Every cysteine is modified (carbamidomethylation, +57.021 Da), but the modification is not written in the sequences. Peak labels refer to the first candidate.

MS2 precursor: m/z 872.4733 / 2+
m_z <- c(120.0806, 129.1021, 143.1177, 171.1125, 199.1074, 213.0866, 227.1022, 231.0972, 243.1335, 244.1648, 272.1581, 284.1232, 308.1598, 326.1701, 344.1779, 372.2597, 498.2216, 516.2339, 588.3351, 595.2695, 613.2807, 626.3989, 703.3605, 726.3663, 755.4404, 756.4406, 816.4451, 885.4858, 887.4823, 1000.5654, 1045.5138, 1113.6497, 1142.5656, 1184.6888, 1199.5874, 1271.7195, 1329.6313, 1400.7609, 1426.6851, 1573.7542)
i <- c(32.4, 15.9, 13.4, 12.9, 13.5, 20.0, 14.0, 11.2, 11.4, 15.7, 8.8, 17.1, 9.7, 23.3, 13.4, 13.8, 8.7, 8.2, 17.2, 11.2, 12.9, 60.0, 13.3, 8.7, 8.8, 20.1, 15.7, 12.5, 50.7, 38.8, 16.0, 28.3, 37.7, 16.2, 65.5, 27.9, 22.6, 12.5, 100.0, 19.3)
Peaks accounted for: 244.1648 is y(2)+ | 372.2597 is y(3)+ | 588.3351 is y(5)+ | 703.3605 is y(6)+ | 816.4451 is y(7)+ | 887.4823 is y(8)+ | 1000.5654 is y(9)+ | 1113.6497 is y(10)+ | 1184.6888 is y(11)+ | 1271.7195 is y(12)+ | 1400.7609 is y(13)+ | 231.0972 is b(2)+ | 344.1779 is b(3)+ | 129.1021 is y(1)-H2O+ | 213.0866 is b(2)-H2O+ | 326.1701 is b(3)-H2O+ | 613.2807 is b(6)-H2O+ | 726.3663 is b(7)-H2O+ | 272.1581 is internal SAL
First choice: ETLESALIALDSEKPK
Match confidence: confident, 99%
Modified residues: none; Molecular formula: C76H130N18O28; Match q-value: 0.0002; Measured neutral mass: 1742.932 Da; Order not shown by the fragments: E1-T2, S12-E13, P15-K16

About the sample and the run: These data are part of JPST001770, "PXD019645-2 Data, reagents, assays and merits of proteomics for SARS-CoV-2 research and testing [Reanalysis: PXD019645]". Digestion: trypsin. These spectra were measured on Orbitrap Fusion Lumos.